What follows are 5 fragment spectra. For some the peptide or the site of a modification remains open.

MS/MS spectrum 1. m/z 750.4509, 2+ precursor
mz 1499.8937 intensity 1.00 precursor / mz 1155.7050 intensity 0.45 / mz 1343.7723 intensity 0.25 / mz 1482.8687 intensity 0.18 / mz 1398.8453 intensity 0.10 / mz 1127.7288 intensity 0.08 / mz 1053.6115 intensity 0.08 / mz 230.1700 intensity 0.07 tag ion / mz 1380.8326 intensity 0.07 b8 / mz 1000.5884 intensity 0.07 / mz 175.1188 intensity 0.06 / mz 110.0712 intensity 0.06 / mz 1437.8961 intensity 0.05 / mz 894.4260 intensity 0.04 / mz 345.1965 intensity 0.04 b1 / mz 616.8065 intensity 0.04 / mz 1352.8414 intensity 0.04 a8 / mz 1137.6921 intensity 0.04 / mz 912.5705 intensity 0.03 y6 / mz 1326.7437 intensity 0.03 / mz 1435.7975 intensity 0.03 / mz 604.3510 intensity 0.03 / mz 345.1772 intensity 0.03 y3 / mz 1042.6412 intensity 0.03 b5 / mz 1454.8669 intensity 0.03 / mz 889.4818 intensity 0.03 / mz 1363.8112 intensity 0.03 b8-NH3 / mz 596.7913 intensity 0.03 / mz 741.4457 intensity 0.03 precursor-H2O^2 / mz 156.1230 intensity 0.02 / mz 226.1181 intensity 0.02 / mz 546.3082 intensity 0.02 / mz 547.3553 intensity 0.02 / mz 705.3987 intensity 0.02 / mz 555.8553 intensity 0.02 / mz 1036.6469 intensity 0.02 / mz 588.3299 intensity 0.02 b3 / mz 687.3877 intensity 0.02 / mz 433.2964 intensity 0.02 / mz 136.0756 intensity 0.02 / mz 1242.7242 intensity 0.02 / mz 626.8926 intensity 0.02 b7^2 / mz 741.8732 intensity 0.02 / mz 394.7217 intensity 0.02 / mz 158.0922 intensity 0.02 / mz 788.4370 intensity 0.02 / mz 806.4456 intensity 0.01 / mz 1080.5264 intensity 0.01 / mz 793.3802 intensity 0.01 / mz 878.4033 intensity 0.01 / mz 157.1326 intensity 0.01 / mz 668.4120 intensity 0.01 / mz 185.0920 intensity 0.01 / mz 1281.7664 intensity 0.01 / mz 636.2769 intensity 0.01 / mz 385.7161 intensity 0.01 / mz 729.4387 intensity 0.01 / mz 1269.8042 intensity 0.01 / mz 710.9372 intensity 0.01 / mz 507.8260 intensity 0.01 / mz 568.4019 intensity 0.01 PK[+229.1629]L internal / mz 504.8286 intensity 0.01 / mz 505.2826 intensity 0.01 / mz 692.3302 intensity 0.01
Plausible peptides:
1. [+229.1629]-DSRPK[+229.1629]LPQT, favoured
Precursor neutral mass: 1498.887 Da

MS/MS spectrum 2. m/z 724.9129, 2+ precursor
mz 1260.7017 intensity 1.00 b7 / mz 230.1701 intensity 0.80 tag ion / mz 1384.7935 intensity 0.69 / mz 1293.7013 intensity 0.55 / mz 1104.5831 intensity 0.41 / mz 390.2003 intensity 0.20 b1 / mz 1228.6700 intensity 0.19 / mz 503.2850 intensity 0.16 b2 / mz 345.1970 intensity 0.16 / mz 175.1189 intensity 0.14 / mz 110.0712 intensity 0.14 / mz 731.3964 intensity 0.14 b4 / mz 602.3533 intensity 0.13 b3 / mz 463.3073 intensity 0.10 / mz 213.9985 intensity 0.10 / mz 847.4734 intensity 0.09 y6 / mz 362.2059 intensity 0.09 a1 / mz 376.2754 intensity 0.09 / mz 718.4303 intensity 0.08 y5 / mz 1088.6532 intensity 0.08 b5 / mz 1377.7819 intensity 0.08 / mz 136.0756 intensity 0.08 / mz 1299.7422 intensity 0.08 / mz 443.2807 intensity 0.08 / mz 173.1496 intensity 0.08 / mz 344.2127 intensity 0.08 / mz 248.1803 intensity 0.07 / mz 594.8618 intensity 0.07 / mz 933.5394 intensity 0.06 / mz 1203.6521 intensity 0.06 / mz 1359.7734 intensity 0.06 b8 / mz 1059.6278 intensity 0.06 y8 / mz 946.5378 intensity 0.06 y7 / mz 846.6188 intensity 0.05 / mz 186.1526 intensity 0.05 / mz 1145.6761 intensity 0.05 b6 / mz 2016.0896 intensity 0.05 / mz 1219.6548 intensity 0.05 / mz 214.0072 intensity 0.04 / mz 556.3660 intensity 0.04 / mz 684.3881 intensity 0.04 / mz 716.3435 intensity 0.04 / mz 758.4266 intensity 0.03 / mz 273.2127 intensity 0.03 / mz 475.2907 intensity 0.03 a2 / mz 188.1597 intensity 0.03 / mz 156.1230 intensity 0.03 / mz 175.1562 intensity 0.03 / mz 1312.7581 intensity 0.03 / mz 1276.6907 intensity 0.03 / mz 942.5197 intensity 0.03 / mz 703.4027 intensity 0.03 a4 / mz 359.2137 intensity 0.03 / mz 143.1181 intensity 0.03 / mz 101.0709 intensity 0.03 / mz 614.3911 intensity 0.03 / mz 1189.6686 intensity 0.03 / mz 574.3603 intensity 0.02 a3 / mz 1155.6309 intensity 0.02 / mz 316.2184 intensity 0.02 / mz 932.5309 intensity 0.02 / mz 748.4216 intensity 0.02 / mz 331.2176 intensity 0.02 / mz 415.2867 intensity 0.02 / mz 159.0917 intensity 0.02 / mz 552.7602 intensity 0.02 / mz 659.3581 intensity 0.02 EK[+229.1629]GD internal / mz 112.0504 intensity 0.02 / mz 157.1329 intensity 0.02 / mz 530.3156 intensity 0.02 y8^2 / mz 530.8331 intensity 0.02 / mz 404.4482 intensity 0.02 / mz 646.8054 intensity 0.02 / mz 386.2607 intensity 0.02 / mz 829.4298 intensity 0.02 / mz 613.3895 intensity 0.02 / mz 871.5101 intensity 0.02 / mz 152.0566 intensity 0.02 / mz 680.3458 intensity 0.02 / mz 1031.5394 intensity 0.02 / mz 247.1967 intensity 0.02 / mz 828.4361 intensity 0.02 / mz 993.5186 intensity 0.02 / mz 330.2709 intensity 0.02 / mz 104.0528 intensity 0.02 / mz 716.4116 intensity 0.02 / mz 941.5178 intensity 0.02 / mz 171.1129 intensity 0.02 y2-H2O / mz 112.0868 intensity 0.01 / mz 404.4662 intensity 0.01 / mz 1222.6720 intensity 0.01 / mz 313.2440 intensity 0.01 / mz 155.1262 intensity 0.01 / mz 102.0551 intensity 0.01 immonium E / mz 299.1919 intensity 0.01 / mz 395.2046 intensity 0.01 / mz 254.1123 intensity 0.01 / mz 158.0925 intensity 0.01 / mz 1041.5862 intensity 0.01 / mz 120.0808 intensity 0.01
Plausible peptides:
1. [+229.1629]-C[+57.0215]LVEK[+229.1629]GDVA, secure
PTMs: a TMT 6/10/11-plex tag on the N-terminus, carbamidomethylation on C1 and a TMT 6/10/11-plex tag on K5 | Calculated mass: 1447.8110 Da | Mass error: +0.1 ppm | Precursor neutral mass: 1447.811 Da

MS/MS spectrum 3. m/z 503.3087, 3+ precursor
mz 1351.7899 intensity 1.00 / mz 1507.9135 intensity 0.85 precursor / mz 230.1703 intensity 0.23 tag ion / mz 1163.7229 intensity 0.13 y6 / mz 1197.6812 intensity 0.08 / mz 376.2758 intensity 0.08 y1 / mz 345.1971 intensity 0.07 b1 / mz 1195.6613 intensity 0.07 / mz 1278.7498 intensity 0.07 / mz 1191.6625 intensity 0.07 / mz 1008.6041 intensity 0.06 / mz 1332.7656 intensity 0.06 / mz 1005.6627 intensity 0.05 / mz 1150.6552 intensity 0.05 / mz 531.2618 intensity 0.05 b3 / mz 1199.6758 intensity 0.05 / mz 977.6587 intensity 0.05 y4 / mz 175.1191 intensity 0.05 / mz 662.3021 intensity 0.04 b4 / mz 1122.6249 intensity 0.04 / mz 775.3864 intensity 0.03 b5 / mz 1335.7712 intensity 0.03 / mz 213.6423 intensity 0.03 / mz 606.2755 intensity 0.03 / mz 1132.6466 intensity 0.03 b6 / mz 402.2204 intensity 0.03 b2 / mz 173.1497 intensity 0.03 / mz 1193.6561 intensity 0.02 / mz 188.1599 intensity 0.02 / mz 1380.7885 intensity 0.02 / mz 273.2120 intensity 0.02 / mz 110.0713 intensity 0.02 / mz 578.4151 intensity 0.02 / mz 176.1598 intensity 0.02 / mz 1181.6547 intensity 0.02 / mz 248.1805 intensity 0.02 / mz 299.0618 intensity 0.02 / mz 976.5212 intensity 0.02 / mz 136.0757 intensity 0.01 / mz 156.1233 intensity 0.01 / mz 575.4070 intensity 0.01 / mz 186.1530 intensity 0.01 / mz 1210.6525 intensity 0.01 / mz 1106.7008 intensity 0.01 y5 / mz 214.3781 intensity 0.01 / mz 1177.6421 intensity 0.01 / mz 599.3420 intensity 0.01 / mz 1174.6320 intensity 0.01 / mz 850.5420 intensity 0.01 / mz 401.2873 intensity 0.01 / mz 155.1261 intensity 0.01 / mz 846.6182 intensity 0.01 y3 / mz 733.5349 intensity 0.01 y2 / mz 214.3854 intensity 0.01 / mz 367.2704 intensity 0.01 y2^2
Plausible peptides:
1. [+229.1629]-N[+0.9840]GEMIK[+229.1629]K[+229.1629], probable
PTMs: a TMT 6/10/11-plex tag on the N-terminus, deamidation on N1, a TMT 6/10/11-plex tag on K6 and a TMT 6/10/11-plex tag on K7 | Calculated mass: 1506.9048 Da | Mass error: -0.4 ppm | Precursor neutral mass: 1506.904 Da

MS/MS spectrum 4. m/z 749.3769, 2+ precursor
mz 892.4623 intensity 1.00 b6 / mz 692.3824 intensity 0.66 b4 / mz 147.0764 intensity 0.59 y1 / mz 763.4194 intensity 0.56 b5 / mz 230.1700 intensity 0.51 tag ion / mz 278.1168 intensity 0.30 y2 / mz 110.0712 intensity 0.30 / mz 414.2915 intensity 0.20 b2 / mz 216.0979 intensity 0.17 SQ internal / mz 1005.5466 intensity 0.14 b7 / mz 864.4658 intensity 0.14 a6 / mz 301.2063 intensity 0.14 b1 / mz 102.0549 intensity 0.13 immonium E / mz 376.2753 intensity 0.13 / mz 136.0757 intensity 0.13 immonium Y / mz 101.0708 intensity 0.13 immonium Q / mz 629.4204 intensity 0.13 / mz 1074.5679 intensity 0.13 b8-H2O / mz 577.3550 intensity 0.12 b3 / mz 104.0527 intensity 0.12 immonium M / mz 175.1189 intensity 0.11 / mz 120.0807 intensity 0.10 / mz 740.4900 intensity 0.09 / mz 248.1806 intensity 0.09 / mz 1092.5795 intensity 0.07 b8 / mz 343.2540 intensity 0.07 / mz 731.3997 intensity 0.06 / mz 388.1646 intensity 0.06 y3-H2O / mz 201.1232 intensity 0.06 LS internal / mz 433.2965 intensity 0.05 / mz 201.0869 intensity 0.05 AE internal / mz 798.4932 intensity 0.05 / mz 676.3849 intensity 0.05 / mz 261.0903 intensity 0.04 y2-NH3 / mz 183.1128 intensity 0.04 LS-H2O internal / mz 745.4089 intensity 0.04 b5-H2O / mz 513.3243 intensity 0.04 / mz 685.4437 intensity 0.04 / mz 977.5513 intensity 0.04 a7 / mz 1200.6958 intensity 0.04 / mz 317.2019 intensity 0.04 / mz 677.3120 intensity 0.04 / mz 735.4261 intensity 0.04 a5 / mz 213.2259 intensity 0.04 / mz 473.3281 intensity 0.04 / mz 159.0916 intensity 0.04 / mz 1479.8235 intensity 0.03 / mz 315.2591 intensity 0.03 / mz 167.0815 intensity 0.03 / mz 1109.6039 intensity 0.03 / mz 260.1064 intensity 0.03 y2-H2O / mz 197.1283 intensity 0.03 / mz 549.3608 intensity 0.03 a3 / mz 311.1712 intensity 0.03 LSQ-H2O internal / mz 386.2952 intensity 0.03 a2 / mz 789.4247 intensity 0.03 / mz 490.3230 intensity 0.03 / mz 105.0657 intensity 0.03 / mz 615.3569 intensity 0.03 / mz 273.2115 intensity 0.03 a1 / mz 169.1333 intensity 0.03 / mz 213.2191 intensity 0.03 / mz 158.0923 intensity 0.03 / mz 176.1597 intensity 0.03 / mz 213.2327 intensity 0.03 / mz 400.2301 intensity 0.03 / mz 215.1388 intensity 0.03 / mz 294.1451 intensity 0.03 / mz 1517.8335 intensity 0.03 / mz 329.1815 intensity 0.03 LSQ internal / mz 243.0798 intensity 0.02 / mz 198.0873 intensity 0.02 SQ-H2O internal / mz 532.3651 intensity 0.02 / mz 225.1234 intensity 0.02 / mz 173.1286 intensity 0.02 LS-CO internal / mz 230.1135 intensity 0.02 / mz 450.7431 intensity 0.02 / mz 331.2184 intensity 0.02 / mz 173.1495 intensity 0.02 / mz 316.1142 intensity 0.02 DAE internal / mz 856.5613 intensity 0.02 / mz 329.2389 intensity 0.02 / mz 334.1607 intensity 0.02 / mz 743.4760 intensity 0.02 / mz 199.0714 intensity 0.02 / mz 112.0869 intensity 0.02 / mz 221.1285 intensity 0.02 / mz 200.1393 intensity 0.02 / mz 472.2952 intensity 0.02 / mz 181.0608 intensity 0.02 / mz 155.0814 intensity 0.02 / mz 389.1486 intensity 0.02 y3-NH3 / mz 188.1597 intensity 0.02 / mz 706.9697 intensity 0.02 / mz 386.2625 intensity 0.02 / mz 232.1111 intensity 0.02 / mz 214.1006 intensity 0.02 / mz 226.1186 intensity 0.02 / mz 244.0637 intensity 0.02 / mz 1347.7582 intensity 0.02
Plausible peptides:
1. [+229.1629]-ALYDAELSQMQ, secure
PTMs: a TMT 6/10/11-plex tag on the N-terminus | Calculated mass: 1496.7384 Da | Mass error: +0.6 ppm | Precursor neutral mass: 1496.739 Da

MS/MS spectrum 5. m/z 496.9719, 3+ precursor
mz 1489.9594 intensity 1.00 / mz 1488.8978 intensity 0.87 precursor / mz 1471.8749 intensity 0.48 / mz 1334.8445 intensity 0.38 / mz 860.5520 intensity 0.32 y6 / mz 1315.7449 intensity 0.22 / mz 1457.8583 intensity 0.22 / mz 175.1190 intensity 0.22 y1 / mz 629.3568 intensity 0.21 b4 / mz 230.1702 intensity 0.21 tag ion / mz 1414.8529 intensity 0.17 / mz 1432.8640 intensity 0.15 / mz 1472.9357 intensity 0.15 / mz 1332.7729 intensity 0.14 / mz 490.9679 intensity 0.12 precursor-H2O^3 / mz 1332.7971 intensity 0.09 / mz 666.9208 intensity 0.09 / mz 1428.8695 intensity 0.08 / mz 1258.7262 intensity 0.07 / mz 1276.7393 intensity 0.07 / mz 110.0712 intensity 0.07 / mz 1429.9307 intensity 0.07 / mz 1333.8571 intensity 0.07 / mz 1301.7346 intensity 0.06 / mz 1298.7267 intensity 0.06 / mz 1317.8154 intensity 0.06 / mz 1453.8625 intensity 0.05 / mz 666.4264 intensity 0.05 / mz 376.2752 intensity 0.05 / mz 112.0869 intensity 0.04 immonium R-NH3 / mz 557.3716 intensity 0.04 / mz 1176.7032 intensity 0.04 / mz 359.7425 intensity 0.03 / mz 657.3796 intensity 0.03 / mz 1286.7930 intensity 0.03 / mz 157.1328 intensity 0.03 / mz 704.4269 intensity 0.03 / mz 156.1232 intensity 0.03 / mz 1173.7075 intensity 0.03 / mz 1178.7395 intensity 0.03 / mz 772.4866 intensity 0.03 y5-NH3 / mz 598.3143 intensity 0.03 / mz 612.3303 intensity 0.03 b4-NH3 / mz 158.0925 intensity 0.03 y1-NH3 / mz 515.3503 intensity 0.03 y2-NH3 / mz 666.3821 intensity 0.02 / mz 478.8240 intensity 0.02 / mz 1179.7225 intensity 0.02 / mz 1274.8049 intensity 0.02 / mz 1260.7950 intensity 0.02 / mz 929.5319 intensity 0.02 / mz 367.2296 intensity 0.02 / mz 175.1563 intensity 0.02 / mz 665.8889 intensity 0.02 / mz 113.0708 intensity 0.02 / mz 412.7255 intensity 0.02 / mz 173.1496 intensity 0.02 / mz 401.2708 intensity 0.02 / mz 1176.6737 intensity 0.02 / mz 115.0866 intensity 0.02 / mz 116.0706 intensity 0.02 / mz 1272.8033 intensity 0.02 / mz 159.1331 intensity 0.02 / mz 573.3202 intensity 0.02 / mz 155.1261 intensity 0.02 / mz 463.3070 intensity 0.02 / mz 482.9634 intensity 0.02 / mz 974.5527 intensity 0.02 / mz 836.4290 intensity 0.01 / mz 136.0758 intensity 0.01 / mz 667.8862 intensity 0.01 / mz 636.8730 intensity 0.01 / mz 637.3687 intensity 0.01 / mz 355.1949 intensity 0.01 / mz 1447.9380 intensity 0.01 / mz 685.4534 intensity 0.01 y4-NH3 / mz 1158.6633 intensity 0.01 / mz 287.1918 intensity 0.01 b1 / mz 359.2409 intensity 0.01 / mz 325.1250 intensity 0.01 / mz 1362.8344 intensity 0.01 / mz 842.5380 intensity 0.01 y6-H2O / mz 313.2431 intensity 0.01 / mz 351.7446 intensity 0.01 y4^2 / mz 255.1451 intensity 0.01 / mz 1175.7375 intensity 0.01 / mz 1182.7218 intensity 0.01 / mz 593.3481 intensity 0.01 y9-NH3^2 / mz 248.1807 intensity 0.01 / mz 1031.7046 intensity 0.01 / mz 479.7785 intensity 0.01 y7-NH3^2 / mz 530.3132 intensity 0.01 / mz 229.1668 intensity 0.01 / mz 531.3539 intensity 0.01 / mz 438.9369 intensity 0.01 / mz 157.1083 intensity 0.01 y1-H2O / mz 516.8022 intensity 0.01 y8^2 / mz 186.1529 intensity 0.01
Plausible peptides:
1. [+229.1629]-GR[+14.0157]GDASGLK[+229.1629]R, outside chance
Precursor neutral mass: 1487.894 Da

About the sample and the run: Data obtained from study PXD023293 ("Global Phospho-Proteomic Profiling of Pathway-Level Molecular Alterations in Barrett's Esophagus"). The sample under study is from Homo sapiens. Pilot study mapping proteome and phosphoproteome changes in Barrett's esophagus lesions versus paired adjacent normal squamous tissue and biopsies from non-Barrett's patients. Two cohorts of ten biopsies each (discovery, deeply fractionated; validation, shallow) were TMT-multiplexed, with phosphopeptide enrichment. Digested with trypsin. Acquired on Q Exactive HF-X. Note that fragments of known charge are reported as if singly charged.